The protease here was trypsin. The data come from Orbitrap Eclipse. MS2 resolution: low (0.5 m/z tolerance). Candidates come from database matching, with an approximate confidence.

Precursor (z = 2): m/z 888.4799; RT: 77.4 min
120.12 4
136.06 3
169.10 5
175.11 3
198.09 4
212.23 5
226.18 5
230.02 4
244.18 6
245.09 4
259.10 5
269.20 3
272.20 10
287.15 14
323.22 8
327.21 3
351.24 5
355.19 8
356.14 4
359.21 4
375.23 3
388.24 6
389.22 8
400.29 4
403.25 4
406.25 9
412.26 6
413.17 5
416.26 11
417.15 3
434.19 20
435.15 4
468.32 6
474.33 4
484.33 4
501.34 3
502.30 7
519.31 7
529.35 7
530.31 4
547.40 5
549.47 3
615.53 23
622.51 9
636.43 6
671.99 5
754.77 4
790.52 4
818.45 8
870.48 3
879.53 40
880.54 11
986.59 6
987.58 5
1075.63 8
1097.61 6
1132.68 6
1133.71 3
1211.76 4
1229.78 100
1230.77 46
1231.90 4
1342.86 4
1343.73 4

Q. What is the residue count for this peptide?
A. A total of 18 residues.

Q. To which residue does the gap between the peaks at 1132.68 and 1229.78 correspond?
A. The spacing comes out at 97.10. That corresponds to proline (P), residue mass 97.05.

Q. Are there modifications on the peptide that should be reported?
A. Yes. Reportable: carbamidomethylation on C12.

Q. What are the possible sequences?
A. GSAAFIPGPVPC[+57.0215]PLPAPK 0.99

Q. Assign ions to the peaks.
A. 1229.78 (y12), 1230.77 (y12+i), 615.53 (y12^2), 434.19 (b5), 287.15 (b4), 416.26 (b5-H2O), 406.25 (a5), 622.51 (y6), 1075.63 (y10), 519.31 (a6), 529.35 (b6-H2O), 1132.68 (y11), 244.18 (y2), 412.26 (y4), 259.10 (a4), 226.18 (y2-H2O), 547.40 (b6), 671.99 (y13^2), 1342.86 (y13), 1343.73 (y13+i), 198.09 (b3-H2O), 435.15 (b5+i), 120.12 (F immonium), 269.20 (b4-H2O), 1133.71 (y11+i), 417.15 (b5-H2O+i)

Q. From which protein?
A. Transmembrane protein (TGME49_292360, S8F0K6), residues 480 to 497.